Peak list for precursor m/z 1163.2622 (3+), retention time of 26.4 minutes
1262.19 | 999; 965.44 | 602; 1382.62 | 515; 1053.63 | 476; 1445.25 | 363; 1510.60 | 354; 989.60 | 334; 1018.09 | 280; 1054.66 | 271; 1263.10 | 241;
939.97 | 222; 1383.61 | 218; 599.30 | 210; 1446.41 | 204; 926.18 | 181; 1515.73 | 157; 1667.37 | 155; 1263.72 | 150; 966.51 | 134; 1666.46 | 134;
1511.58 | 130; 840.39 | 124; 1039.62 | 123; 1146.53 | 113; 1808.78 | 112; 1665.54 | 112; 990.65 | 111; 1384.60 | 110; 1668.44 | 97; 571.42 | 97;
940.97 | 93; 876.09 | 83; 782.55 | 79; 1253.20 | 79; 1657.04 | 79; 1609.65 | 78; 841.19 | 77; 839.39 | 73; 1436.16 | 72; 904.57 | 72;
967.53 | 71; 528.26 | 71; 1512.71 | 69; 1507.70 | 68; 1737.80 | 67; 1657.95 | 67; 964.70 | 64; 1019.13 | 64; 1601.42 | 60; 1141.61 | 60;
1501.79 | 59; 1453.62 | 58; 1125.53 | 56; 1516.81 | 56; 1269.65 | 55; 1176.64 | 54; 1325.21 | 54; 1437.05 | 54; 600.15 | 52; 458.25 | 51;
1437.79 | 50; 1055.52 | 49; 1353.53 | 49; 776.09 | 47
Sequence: (+229.16)-GPSGAPGPDGNK(+229.16)GEAGAVGAP(+15.99)GSAGASGPGGLPGER
Reliability: probable
Modifications: a TMT 6/10/11-plex tag on the N-terminus, a TMT 6/10/11-plex tag on K12 and oxidation on P21; Precursor mass error: +4.4 ppm; Share of listed intensity explained: 71%; Bonds covered: 20 of 35; Source protein: Collagen alpha-2(I) chain (Col1a2, Q01149); Location: 616-651; Taxon: Mus musculus
Fragment matches:
458.25,y4
528.26,b4
571.42,y5
599.30,b5
600.15,b5 13C
776.09,b13 2+
782.55,y8
839.39,y9
840.39,b14 2+
876.09,b15 2+
904.57,b16 2+
926.18,y10
939.97,b17 2+
965.44,b9
966.51,b9 13C
989.60,b18 2+
1018.09,b19 2+
1053.63,b20 2+
1125.53,y13
1176.64,y25 2+
1253.20,y27-H2O 2+
1262.19,y27 2+
1269.65,y15
1325.21,b27 2+
1353.53,b28 2+
1382.62,y16
1383.61,y16 13C
1436.16,y31-H2O 2+
1445.25,y31 2+
1453.62,y17
1510.60,y18
1511.58,y18 13C
1515.73,b32 2+
1601.42,y35 2+
1609.65,y19
1737.80,y21
1808.78,y22

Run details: The sample derives from Mus musculus. Digestion was done with trypsin. The peptide ions were fragmented by CID; the mass spectrometer was LTQ Orbitrap Velos. Low-resolution MS/MS; allow 0.5 m/z on fragment masses.